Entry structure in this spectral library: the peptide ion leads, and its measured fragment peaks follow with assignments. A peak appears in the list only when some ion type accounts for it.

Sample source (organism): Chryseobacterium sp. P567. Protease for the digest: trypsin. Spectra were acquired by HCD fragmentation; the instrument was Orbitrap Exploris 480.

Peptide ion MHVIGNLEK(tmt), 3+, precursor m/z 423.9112
{765.403, 0.028} [b7]
{652.323, 0.195} [b6]
{624.328, 0.050} [a6]
{618.400, 0.039} [y3]
{538.280, 0.097} [b5]
{505.318, 0.557} [y2]
{487.307, 0.257} [y2-H2O]
{481.258, 0.088} [b4]
{376.275, 1.000} [y1]
{368.175, 0.454} [b3]
{269.106, 0.463} [b2]
{244.157, 0.057} [y2-H2O++]
{241.111, 0.031} [a2]
{237.135, 0.038} [internal-HV]
{230.170, 0.250} [cleaved tag]
{209.139, 0.033} [internal-HV-CO]
{172.072, 0.058} [internal-GN]
{110.071, 0.197} [imm(H)]
Estimated probability: 99%

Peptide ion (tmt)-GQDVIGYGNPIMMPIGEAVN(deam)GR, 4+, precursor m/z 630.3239
{1385.689, 0.065} [y13]
{1175.554, 0.219} [y11]
{1133.578, 0.270} [b9]
{1044.513, 0.167} [y10]
{1019.536, 0.077} [b8]
{913.472, 0.591} [y9]
{816.420, 0.130} [y8]
{799.450, 0.400} [b6]
{742.429, 0.268} [b5]
{703.336, 0.521} [y7]
{646.315, 0.062} [y6]
{530.277, 1.000} [b3]
{517.273, 0.221} [y5]
{457.241, 0.079} [y9++]
{446.236, 0.096} [y4]
{415.250, 0.071} [b2]
{392.156, 0.060} [internal-GYGN]
{347.167, 0.093} [y3]
{342.184, 0.150} [internal-PIM]
{232.140, 0.487} [y2]
{230.170, 0.095} [cleaved tag]
{221.092, 0.075} [internal-GY]
{211.144, 0.232} [internal-PI]
{193.097, 0.118} [internal-GY-CO]
{187.071, 0.060} [internal-GE]
{183.149, 0.466} [internal-PI-CO]
{175.119, 0.076} [y1]
{136.076, 0.588} [imm(Y)]
Estimated probability: 99%

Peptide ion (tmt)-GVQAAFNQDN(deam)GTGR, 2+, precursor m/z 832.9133
{1378.632, 0.037} [y13]
{1279.564, 0.143} [y12]
{1275.615, 0.324} [b10]
{1262.542, 0.045} [y12-NH3]
{1258.587, 0.045} [b10-NH3]
{1160.590, 0.213} [b9]
{1151.503, 0.141} [y11]
{1143.558, 0.041} [b9-NH3]
{1080.467, 0.139} [y10]
{1045.560, 0.046} [b8]
{1009.431, 0.069} [y9]
{917.506, 0.098} [b7]
{862.364, 0.061} [y8]
{824.399, 0.221} [parent-NH3++]
{823.908, 0.077} [parent-H2O++]
{803.460, 0.173} [b6]
{775.465, 0.038} [a6]
{656.393, 0.340} [b5]
{628.398, 0.041} [a5]
{585.355, 0.251} [b4]
{557.361, 0.069} [a4]
{514.318, 0.316} [b3]
{505.237, 0.448} [y5]
{390.210, 1.000} [y4]
{386.260, 0.234} [b2]
{373.182, 0.044} [y4-NH3]
{358.265, 0.178} [a2]
{287.192, 0.201} [b1]
{230.170, 0.177} [cleaved tag]
{215.114, 0.054} [y2-NH3]
{175.119, 0.153} [y1]
{158.092, 0.062} [y1-NH3]
{120.081, 0.040} [imm(F)]
Estimated probability: 99%

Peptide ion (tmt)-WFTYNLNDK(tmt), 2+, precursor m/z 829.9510
{1283.624, 0.136} [b8]
{1243.652, 0.189} [y8]
{1168.596, 0.044} [b7]
{1096.583, 0.149} [y7]
{1054.556, 0.070} [b6]
{995.535, 0.104} [y6]
{941.470, 0.146} [b5]
{832.471, 0.131} [y5]
{827.428, 0.088} [b4]
{821.436, 0.112} [parent-NH3++]
{820.942, 0.052} [parent-H2O++]
{799.433, 0.042} [a4]
{718.429, 0.107} [y4]
{664.366, 0.145} [b3]
{605.345, 0.118} [y3]
{563.318, 0.183} [b2]
{535.323, 0.060} [a2]
{491.304, 0.074} [y2]
{416.250, 0.300} [b1]
{388.255, 0.138} [a1]
{376.276, 0.486} [y1]
{230.170, 1.000} [cleaved tag]
{136.076, 0.045} [imm(Y)]
Estimated probability: 99%

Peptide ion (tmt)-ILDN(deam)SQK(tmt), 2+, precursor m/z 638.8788
{934.503, 0.273} [y6]
{901.483, 0.038} [b6]
{821.419, 0.182} [y5]
{773.424, 0.054} [b5]
{706.393, 0.418} [y4]
{689.367, 0.039} [y4-NH3]
{688.383, 0.021} [y4-H2O]
{686.392, 0.719} [b4]
{629.874, 0.082} [parent-H2O++]
{591.366, 1.000} [y3]
{573.356, 0.018} [y3-H2O]
{571.365, 0.431} [b3]
{504.335, 0.079} [y2]
{487.307, 0.018} [y2-NH3]
{456.339, 0.156} [b2]
{428.343, 0.019} [a2]
{376.276, 0.158} [y1]
{343.254, 0.378} [b1]
{315.259, 0.223} [a1]
{230.170, 0.688} [cleaved tag]
Estimated probability: 99%

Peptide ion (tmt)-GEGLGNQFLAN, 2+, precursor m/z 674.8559
{1032.529, 0.346} [b8]
{1004.534, 0.160} [a8]
{885.461, 1.000} [b7]
{857.466, 0.165} [a7]
{757.403, 0.396} [b6]
{643.360, 0.355} [b5]
{586.339, 0.632} [b4]
{568.329, 0.066} [b4-H2O]
{558.344, 0.092} [a4]
{473.255, 0.243} [b3]
{416.234, 0.079} [b2]
{261.159, 0.058} [internal-FL]
{233.165, 0.074} [internal-FL-CO]
{230.170, 0.173} [cleaved tag]
{204.098, 0.202} [y2]
{187.071, 0.169} [y2-NH3]
{185.128, 0.064} [internal-LA]
{172.071, 0.188} [internal-GN]
{157.133, 0.079} [internal-LA-CO]
{133.061, 0.294} [y1]
{120.081, 0.871} [imm(F)]
Estimated probability: 99%